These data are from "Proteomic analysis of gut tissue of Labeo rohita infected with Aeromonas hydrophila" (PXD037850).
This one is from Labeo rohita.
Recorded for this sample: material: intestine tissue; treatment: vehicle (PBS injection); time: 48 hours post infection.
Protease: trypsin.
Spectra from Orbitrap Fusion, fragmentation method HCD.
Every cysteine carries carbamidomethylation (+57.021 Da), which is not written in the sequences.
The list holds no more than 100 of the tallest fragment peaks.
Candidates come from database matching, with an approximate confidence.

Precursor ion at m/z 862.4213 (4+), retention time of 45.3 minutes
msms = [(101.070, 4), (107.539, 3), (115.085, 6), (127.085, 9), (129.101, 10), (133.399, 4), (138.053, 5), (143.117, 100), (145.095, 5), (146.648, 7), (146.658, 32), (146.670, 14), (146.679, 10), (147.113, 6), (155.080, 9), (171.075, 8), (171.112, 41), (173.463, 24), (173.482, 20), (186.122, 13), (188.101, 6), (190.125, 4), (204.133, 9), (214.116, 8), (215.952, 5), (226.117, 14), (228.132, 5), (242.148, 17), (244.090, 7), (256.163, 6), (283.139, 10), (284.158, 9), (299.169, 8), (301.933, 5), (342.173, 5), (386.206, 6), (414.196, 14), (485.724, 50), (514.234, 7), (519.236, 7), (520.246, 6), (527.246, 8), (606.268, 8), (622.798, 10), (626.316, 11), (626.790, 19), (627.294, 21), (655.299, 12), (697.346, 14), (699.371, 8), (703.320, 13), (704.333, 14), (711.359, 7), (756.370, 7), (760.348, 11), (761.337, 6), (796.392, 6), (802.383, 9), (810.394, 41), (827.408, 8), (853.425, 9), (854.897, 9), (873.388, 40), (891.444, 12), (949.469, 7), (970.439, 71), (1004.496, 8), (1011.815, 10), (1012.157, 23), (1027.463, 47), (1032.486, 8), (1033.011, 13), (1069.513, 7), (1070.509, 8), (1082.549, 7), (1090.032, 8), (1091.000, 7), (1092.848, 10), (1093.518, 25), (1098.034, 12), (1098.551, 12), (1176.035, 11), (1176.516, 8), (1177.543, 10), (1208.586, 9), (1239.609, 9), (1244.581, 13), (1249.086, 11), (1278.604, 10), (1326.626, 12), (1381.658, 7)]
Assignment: GLAGDP(ox)GIVGVKGDAGVKGEP(ox)GSAGP(ox)QGPP(ox)GPSGEEGK
Match probability: 0.40
Not ruled out: none
Measured neutral mass: 3445.656 Da
Ions assigned: 101.070 imm(Q); 127.085 internal-GP-CO; 129.101 y1-H2O; 143.117 a2; 147.113 y1; 155.080 internal-GP; 171.075 internal-P(ox)G; 171.112 b2; 186.122 y2-H2O; 204.133 y2; 228.132 internal-AGV; 242.148 b3; 244.090 internal-AGD; 256.163 internal-VGV; 283.139 internal-QGP; 284.158 internal-P(ox)GI; 299.169 b4; 414.196 b5; 485.724 y10^2; 514.234 y11^2; 519.236 y5; 527.246 b6; 606.268 y6; 697.346 b8; 703.320 y7; 760.348 y8; 873.388 y9; 970.439 y10; 1011.815 y33^3; 1012.157 y33^3 iso1; 1027.463 y11; 1092.848 y36^3